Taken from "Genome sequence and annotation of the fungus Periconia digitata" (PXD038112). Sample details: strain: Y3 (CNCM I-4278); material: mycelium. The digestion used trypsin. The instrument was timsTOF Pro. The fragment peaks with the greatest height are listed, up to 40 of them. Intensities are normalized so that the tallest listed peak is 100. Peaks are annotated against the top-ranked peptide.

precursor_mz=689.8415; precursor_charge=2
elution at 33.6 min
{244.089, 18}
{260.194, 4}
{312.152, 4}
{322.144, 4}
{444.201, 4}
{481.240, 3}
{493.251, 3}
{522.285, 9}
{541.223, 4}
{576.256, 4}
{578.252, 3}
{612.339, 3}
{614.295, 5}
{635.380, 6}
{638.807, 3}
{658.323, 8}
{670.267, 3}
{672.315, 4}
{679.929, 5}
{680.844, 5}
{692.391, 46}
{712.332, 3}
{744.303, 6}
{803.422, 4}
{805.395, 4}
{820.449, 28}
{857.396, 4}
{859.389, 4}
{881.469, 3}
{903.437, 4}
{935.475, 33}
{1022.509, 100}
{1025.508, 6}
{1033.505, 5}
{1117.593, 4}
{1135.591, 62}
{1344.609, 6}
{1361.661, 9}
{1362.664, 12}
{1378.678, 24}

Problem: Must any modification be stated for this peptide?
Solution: No.

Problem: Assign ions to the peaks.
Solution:
y2 260.19
y4 522.29
y5 635.38
y6 692.39
y7 820.45
y8 935.48
y9 1022.51
y10 1135.59
b2 244.09
b4 444.20
b7 744.30
b8 857.40
y7-NH3 803.42
y10-H2O 1117.59
b5-H2O 541.22
b6-NH3 670.27
prec-H2O++ 680.84
prec 1378.68

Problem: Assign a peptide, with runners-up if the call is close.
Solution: DQLSDQGIDFLK
Confidence: very high